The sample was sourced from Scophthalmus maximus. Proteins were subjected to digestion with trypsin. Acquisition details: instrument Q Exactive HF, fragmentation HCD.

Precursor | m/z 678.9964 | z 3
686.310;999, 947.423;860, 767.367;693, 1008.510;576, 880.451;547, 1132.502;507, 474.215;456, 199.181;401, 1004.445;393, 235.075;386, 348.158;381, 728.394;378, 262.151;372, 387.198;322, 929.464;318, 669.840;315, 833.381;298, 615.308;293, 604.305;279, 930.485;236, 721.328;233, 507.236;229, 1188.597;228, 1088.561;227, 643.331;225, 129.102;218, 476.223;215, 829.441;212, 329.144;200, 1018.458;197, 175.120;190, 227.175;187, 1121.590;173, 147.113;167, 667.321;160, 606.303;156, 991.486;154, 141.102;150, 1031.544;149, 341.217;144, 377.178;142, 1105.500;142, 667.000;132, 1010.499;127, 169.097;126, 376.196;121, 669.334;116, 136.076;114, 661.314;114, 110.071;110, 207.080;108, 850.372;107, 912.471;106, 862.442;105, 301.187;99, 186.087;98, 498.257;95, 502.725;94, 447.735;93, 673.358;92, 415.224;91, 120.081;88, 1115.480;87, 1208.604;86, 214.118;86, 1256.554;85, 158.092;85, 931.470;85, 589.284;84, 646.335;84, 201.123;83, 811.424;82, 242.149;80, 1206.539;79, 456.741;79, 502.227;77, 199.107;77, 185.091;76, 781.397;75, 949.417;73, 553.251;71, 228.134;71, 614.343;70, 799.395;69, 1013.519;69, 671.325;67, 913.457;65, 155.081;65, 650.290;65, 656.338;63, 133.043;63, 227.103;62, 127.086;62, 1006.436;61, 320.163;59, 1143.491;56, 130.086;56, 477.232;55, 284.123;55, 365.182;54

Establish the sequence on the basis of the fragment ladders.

Neutral mass 2033.967 Da (precursor m/z 678.9964, 3+).

y series, read from the C-terminus, beginning at water plus a proton (19.018):
y1 175.120: +156.102 = R
y3 376.196: +201.076 = a gap that fits N + S (order open)
y4 507.236: +131.040 = M
y5 606.303: +99.067 = V
y6 721.328: +115.025 = D
y7 850.372: +129.044 = E
y8 947.423: +97.051 = P
y9 1004.445: +57.022 = G
y10 1105.500: +101.055 = T
y11 1206.539: +101.039 = T
Spacing between the final y ion and MH+: 828.44 = unidentified residues

b series | from N-terminus | start H+ (1.007):
b 502.227: +501.220 = unidentified residues
b 615.308: +113.081 = L/I
b 728.394: +113.086 = L/I
b 829.441: +101.047 = T
b 930.485: +101.044 = T
b 1031.544: +101.059 = T
b 1088.561: +57.017 = G

Sequence with mass gaps: [gap 501.220]LLTTTGPEDVM[gap 201.076]R. Any L could be I.

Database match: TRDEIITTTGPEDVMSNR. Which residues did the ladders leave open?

501.220 Da is TRDE, whose residues add up to 501.218.
201.076 Da is SN, whose residues add up to 201.075.
Peptide mass: 2033.969 Da (calculated).

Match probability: 99%
Peak annotations:
* 175.12 = y1
* 376.20 = y3
* 507.24 = y4
* 606.30 = y5
* 721.33 = y6
* 850.37 = y7
* 947.42 = y8
* 474.22 = y8^2+
* 1004.45 = y9
* 502.73 = y9^2+
* 1105.50 = y10
* 553.25 = y10^2+
* 1206.54 = y11
* 502.23 = b4
* 615.31 = b5
* 728.39 = b6
* 829.44 = b7
* 415.22 = b7^2+
* 930.49 = b8
* 1031.54 = b9
* 1088.56 = b10
* 158.09 = y1-NH3
* 811.42 = b7-H2O
* 912.47 = b8-H2O
* 913.46 = b8-NH3
* 456.74 = b8-H2O^2+
* 1013.52 = b9-H2O
* 284.12 = int GPE
Probably co-isolated: M[Oxidation]SLQLYQVDSR [z=2] - b2 235.08, y2 262.15, b3 348.16, y3 377.18, y5 604.31, y6 767.37, y7 880.45, y8 1008.51, y9 1121.59